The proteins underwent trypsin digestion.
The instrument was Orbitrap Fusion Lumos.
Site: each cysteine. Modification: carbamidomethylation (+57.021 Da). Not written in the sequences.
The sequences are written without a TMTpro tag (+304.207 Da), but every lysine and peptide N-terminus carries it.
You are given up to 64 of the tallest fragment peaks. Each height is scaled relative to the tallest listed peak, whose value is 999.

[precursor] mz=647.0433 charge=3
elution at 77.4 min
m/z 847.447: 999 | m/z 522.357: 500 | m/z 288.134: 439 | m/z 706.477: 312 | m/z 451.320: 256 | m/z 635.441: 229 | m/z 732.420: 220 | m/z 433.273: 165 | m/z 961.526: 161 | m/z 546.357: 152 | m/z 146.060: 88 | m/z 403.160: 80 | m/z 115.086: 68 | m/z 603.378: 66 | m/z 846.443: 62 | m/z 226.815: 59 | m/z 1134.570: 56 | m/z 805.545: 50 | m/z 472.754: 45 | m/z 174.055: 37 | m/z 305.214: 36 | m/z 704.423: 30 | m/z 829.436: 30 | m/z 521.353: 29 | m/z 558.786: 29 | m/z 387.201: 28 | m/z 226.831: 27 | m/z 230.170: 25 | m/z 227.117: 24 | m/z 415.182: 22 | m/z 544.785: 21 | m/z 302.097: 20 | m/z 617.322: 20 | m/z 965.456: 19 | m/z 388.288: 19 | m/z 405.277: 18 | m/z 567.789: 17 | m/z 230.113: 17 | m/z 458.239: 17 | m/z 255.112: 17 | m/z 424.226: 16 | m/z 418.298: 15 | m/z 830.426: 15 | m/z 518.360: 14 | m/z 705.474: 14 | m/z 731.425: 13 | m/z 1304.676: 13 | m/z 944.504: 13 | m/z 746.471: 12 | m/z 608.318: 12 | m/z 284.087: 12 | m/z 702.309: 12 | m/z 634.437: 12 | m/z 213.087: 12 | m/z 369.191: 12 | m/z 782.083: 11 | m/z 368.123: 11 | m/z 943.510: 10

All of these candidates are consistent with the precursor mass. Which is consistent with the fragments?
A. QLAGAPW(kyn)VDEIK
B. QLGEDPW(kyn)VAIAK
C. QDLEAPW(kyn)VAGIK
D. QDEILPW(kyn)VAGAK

B; QLGEDPW(kyn)VAIAK.

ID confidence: 90%
Fragment matches:
847.447,b5+
522.357,y2+
288.134,int. PW(kyn)
706.477,y4+
451.320,y1+
635.441,y3+
732.420,b4+
433.273,b1+
546.357,b2+
403.160,int. DPW(kyn)
603.378,b3+
1134.570,b7+
805.545,y5+
305.214,whole tag
704.423,a4+
829.436,b5-H2O+
387.201,int. PW(kyn)V
415.182,int. LGED
302.097,int. GED
405.277,a1+
458.239,int. PW(kyn)VA
830.426,b5-NH3+
518.360,a2+
1304.676,b9+
944.504,b6+
284.087,int. GED-H2O
213.087,int. DP